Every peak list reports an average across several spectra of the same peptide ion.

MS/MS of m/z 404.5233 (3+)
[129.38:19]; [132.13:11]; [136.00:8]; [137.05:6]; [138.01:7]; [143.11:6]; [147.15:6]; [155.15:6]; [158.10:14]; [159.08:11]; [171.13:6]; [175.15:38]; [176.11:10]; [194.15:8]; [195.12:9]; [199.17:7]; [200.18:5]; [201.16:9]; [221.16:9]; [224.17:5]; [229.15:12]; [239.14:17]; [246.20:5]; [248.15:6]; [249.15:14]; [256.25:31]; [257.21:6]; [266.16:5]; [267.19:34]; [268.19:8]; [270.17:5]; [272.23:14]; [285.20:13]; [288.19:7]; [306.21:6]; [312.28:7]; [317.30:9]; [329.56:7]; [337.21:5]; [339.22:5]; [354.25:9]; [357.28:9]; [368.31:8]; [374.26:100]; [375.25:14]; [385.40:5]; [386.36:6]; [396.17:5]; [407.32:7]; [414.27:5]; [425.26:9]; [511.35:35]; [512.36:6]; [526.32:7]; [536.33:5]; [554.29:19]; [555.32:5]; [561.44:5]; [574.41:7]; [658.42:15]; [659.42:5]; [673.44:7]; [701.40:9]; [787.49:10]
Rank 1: HESAEFHGAAR
Estimated confidence: near certain
Next best: nothing close
Modified residues: none | Cleavages seen: 9 of 10
Matched peaks:
y1-NH3: 158.10
y1: 175.15
a2: 239.14
y2: 246.20
b2-H2O: 249.15
y5^2+: 256.25
b2: 267.19
y3: 317.30
b3: 354.25
y4-NH3: 357.28
y4: 374.26
y4 iso1: 375.25
b4-H2O: 407.32
b4: 425.26
y5: 511.35
y5 iso1: 512.36
b5: 554.29
b5 iso1: 555.32
y6: 658.42
y6 iso1: 659.42
b6: 701.40
y7: 787.49

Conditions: Organism(s): Zea mays. The experiment used HCD for fragmentation. Fragment tolerance: 0.5 m/z.